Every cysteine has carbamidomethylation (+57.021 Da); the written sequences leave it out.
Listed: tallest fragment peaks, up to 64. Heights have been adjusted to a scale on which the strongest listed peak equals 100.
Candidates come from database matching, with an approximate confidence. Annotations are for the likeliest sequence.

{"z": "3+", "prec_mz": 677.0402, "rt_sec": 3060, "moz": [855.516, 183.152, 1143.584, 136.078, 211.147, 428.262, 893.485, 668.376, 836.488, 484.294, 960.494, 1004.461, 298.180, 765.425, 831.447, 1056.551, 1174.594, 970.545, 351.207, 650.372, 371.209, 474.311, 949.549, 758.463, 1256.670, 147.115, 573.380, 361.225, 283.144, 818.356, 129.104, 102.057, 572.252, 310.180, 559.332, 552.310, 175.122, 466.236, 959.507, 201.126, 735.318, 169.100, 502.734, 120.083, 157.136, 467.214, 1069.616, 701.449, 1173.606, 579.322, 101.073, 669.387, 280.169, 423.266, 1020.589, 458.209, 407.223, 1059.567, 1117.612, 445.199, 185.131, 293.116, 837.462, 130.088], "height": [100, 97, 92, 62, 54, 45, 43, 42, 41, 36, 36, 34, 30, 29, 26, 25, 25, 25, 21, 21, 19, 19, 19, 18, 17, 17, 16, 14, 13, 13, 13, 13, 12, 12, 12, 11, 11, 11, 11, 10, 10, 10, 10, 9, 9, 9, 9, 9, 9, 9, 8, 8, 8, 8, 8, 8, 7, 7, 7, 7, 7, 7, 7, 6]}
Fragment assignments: 175.122 y1, 361.225 y3, 474.311 y4, 573.380 y5, 758.463 y7, 855.516 y8, 428.262 y8++, 970.545 y9, 1069.616 y10, 371.209 b3, 484.294 b4, 668.376 b6, 831.447 b7, 960.494 b8, 1059.567 b9, 1174.594 b10, 120.083 b2-NH3++, 650.372 b6-H2O, 407.223 b7-H2O++, 280.169 internal-IPS-H2O, 283.144 internal-PGQ, 298.180 internal-IPS, 101.073 Imm-Q, 136.078 Imm-Y
Top candidate: RVDIPSYQ(deam)VDPGQVISVR, probability 98%
Calculated mass: 2028.0640 Da | Explained intensity: 45% | Backbone bonds with an ion: 12 of 17 | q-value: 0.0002 | Protein: Small ribosomal subunit protein uS4 (rpsD, A0A1D2KMZ7) | Residues: 125-142 | Taxon: Brochothrix thermosphacta | Measured neutral mass: 2028.099 Da | Residues whose order the peaks leave open: R1-D3, P5-S6, G12-Q13, S16-V17

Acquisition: The sample: material: bacterial cells; medium: meat simulation medium; time: exponential growth phase. For digestion, trypsin was used. Recorded with HCD fragmentation (instrument: Q Exactive HF-X).